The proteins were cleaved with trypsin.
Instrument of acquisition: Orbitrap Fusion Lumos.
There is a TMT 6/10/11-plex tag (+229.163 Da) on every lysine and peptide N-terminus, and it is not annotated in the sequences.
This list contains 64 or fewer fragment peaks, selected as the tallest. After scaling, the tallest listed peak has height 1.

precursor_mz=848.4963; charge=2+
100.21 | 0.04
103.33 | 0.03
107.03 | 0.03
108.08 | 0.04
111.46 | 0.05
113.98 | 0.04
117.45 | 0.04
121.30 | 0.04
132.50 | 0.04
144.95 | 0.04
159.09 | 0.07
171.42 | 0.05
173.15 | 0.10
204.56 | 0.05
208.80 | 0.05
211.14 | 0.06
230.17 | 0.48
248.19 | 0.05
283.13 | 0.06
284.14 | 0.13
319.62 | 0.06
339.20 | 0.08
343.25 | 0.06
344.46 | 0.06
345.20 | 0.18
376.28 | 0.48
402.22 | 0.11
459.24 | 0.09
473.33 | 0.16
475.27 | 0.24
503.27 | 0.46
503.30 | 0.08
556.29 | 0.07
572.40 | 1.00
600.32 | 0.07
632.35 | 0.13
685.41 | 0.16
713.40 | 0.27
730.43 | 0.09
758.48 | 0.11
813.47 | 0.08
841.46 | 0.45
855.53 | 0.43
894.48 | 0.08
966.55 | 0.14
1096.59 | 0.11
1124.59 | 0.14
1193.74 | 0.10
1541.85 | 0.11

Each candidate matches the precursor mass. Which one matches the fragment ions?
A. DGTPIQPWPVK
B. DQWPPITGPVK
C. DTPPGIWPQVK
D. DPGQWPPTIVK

A, which is DGTPIQPWPVK.

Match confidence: 0.99
Fragment annotation: 159.09 is imm. W; 211.14 is int. PI; 230.17 is tag ion; 284.14 is int. PW; 339.20 is int. PIQ; 345.20 is b1; 376.28 is y1; 402.22 is b2; 475.27 is a3; 503.27 is b3; 572.40 is y3; 600.32 is b4; 685.41 is a5; 713.40 is b5; 758.48 is y4; 813.47 is a6; 841.46 is b6; 855.53 is y5; 966.55 is y6-NH3; 1124.59 is b8